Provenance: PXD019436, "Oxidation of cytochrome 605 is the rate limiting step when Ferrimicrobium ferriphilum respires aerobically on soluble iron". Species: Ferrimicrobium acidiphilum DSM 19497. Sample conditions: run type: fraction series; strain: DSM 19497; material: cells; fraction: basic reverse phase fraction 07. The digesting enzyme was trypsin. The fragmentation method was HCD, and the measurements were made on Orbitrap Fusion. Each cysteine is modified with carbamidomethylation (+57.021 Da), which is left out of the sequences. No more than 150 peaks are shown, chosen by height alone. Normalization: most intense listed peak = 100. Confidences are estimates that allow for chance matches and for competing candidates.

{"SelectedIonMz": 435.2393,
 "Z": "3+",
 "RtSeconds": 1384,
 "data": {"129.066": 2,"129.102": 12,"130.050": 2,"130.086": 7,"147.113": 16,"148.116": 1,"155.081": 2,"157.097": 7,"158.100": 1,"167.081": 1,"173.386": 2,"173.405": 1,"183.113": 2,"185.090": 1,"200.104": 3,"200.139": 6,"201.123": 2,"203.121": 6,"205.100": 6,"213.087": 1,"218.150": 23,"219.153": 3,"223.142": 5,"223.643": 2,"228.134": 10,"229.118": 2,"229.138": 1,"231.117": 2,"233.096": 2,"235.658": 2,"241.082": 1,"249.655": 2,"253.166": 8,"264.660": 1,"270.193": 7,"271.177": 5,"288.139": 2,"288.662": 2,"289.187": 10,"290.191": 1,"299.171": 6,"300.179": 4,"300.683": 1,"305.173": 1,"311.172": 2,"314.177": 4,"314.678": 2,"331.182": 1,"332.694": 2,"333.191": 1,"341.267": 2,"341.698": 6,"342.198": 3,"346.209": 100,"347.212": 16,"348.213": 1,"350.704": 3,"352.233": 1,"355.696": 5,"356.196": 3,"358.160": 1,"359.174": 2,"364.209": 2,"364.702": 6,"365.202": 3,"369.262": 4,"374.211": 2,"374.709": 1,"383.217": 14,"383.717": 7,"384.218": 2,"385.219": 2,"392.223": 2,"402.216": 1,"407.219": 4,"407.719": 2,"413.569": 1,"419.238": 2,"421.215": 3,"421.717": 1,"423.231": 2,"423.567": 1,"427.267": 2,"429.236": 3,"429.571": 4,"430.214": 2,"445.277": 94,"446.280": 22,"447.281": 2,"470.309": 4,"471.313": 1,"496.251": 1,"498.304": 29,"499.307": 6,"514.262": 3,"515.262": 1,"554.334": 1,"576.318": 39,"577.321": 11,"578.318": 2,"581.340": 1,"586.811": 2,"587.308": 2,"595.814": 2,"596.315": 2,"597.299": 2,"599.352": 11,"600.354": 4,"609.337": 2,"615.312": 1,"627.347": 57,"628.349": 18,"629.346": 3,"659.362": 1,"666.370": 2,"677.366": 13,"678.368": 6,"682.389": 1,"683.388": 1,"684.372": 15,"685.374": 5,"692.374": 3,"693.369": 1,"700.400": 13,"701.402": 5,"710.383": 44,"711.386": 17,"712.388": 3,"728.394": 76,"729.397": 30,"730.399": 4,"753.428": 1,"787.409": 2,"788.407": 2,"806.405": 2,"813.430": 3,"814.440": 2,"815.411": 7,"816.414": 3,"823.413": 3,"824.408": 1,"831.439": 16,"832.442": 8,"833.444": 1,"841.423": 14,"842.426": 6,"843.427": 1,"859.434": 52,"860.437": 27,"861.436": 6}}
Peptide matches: {"IRVEETMVGAAK": "confident, 99%"}
Modifications: none
Calculated mass: 1302.6966 Da
Error: -0.4 ppm
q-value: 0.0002
Source protein: Succinate--CoA ligase [ADP-forming] subunit beta (sucC, A0A0D8FTE7)
Residues: 361-372
Peak labels: int. GA (129.066), y(1)-H2O (129.102), y(1)-NH3 (130.086), y(1) (147.113), y(1) isotope (148.116), int. VG (157.097), int. VG isotope (158.100), int. GAA (200.104), y(2)-H2O (200.139), y(2)-NH3 (201.123), int. MV-CO (203.121), int. TM-CO (205.100), y(2) (218.150), y(2) isotope (219.153), y(5)++ (223.142), y(5)++ isotope (223.643), int. VGA (228.134), int. VE (229.118), int. VGA isotope (229.138), int. MV (231.117), int. TM (233.096), b(4)++ (249.655), b(2)-NH3 (253.166), b(2) (270.193), y(3)-H2O (271.177), int. MVG (288.139), y(6)++ (288.662), y(3) (289.187), y(3) isotope (290.191), int. VGAA (299.171), b(5)-H2O++ (305.173), b(5)++ (314.177), b(5)++ isotope (314.678), a(3) (341.267), y(4) (346.209), y(4) isotope (347.212), y(4) 2nd isotope (348.213), b(3)-NH3 (352.233), b(6)-H2O++ (355.696), b(6)-H2O++ isotope (356.196), int. VEE (358.160), int. MVGA (359.174), b(6)++ (364.702), b(6)++ isotope (365.202), b(3) (369.262), int. RVE (385.219), b(7)-H2O++ (421.215), b(7)-H2O++ isotope (421.717), p-H2O+++ (429.236), p-H2O+++ isotope (429.571), y(5) (445.277), y(5) isotope (446.280), y(5) 2nd isotope (447.281), a(4) (470.309), a(4) isotope (471.313), b(4) (498.304), b(4) isotope (499.307), int. RVEE (514.262), int. RVEE isotope (515.262), y(6) (576.318), y(6) isotope (577.321), y(6) 2nd isotope (578.318), y(11)-H2O++ (586.811), y(11)-H2O++ isotope (587.308), y(11)++ (595.814), y(11)++ isotope (596.315), a(5) (599.352), a(5) isotope (600.354), b(5)-H2O (609.337), b(5) (627.347), b(5) isotope (628.349), y(7) (677.366), y(7) isotope (678.368), a(6) (700.400), a(6) isotope (701.402), b(6)-H2O (710.383), b(6)-H2O isotope (711.386), b(6)-H2O 2nd isotope (712.388), b(6) (728.394), b(6) isotope (729.397), b(6) 2nd isotope (730.399), y(8) (806.405), a(7) (831.439), a(7) isotope (832.442), a(7) 2nd isotope (833.444), b(7)-H2O (841.423), b(7)-H2O isotope (842.426), b(7)-H2O 2nd isotope (843.427), b(7) (859.434), b(7) isotope (860.437), b(7) 2nd isotope (861.436)